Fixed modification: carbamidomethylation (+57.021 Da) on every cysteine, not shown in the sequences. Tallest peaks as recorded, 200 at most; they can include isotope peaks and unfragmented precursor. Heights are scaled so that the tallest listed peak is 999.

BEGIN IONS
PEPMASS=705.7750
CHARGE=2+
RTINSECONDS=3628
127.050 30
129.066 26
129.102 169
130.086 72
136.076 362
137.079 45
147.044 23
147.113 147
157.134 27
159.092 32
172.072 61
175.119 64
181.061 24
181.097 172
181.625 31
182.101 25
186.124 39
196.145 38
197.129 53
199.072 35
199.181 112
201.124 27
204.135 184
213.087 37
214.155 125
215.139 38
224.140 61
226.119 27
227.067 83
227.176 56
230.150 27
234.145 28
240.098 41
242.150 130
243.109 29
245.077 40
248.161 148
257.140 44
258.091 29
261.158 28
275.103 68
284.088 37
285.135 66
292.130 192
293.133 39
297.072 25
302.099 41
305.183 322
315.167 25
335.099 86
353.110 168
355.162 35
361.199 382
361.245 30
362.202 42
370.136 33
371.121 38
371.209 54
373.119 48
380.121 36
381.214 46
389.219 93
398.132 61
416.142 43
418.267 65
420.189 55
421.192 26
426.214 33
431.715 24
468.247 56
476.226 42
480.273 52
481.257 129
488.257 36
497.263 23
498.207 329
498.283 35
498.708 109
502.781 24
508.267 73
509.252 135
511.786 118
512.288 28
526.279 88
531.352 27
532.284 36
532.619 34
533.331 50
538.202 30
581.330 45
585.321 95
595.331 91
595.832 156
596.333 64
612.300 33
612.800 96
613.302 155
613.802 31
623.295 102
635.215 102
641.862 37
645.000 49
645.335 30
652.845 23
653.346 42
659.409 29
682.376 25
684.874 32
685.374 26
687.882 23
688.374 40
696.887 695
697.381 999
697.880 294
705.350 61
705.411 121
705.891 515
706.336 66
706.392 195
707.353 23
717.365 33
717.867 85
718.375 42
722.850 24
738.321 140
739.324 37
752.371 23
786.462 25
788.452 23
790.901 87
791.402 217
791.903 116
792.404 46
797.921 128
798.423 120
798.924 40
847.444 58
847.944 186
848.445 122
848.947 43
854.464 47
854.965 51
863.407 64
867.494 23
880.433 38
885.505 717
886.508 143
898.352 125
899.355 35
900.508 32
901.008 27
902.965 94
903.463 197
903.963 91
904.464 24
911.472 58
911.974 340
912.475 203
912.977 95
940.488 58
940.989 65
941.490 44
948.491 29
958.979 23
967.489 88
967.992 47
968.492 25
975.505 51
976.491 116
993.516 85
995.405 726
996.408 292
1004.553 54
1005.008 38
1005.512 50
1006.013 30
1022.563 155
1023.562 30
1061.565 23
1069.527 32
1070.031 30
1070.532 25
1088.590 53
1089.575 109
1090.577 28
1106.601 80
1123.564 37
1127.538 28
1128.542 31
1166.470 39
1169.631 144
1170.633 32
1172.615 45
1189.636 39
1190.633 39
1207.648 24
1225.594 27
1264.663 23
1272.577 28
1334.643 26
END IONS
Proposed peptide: EDGNPCDFDWR
ID confidence: 99%
Elemental formula: C59H79N17O22S
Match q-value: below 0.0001
Measured neutral mass: 1409.535 Da
Matched peaks: 175.119 y1 | 361.199 y2 | 476.226 y3 | 623.295 y4 | 738.321 y5 | 898.352 y6 | 995.405 y7 | 498.207 y7++ | 1166.470 y9 | 245.077 b2 | 302.099 b3 | 416.142 b4 | 227.067 b2-H2O | 284.088 b3-H2O | 398.132 b4-H2O | 159.092 imm W | 362.202 y2 isotope | 498.708 y7++ isotope | 739.324 y5 isotope | 899.355 y6 isotope | 996.408 y7 isotope
Likely co-fragmented peptide: QLFHPEQLITGK [z=2] - 147.113 y1 | 204.135 y2 | 242.150 b2 | 305.183 y3 | 389.219 b3 | 418.267 y4 | 526.279 b4 | 531.352 y5 | 659.409 y6 | 752.371 b6 | 788.452 y7 | 880.433 b7 | 885.505 y8 | 993.516 b8 | 1022.563 y9 | 1106.601 b9 | 1169.631 y10 | 1207.648 b10 | 1264.663 b11

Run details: The sample analysed here came from Cricetulus griseus. Conditions of this sample: strain: CHO-K1GS (non-antibody producing); material: cell pellet; medium: CD FortiCHO with 4 mM L-glutamine; treatment: cycloheximide before harvest; dose: 100 µg/ml for 5 min; time: 96 h (exponential phase). Peptides were produced with trypsin as the protease. The peptide ions were fragmented by HCD; the mass spectrometer was Orbitrap Eclipse.